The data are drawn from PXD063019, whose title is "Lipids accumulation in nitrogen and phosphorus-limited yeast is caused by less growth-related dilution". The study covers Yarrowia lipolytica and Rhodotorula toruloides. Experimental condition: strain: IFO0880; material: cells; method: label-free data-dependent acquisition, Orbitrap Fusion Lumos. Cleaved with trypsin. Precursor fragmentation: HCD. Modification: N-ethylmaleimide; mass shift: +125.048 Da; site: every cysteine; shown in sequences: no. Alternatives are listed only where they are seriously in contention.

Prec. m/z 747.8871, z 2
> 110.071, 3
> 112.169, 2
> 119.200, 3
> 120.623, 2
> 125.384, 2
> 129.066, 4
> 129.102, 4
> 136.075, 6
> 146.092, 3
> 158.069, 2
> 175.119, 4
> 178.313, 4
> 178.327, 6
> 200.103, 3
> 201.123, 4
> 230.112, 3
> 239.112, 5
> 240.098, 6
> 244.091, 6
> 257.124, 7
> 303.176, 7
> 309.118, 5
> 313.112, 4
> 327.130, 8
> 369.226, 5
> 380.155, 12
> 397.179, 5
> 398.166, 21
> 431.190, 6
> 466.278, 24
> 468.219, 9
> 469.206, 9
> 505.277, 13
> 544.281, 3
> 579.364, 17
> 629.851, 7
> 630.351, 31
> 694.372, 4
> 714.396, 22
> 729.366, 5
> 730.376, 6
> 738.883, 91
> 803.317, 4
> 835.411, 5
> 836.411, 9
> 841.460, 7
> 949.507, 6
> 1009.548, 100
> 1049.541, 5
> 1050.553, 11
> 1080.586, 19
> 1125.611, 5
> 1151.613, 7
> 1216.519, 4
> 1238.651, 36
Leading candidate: QQSAAPAFDLPPPR
Certainty: 0.99
Theoretical neutral mass: 1493.7627 Da | Backbone bonds with an ion: 9 of 13 | Residues the ladder does not order: P6-A7, F8-D9
Ion assignments:
> 110.071, 3 = ?
> 112.169, 2 = ?
> 119.200, 3 = ?
> 120.623, 2 = ?
> 125.384, 2 = ?
> 129.066, 4 = ?
> 129.102, 4 = ?
> 136.075, 6 = ?
> 146.092, 3 = ?
> 158.069, 2 = ?
> 175.119, 4 = y1
> 178.313, 4 = ?
> 178.327, 6 = ?
> 200.103, 3 = ?
> 201.123, 4 = ?
> 230.112, 3 = internal-SAA
> 239.112, 5 = b2-18
> 240.098, 6 = b2-17
> 244.091, 6 = ?
> 257.124, 7 = b2
> 303.176, 7 = ?
> 309.118, 5 = ?
> 313.112, 4 = ?
> 327.130, 8 = b3-17
> 369.226, 5 = y3
> 380.155, 12 = ?
> 397.179, 5 = b4-18
> 398.166, 21 = b4-17
> 431.190, 6 = internal-PAFD
> 466.278, 24 = y4
> 468.219, 9 = b5-18
> 469.206, 9 = b5-17
> 505.277, 13 = y9^2+
> 544.281, 3 = internal-PAFDL
> 579.364, 17 = y5
> 629.851, 7 = ?
> 630.351, 31 = ?
> 694.372, 4 = ?
> 714.396, 22 = ?
> 729.366, 5 = ?
> 730.376, 6 = ?
> 738.883, 91 = precursor-18^2+
> 803.317, 4 = ?
> 835.411, 5 = ?
> 836.411, 9 = ?
> 841.460, 7 = y7
> 949.507, 6 = ?
> 1009.548, 100 = y9
> 1049.541, 5 = ?
> 1050.553, 11 = ?
> 1080.586, 19 = y10
> 1125.611, 5 = ?
> 1151.613, 7 = y11
> 1216.519, 4 = ?
> 1238.651, 36 = y12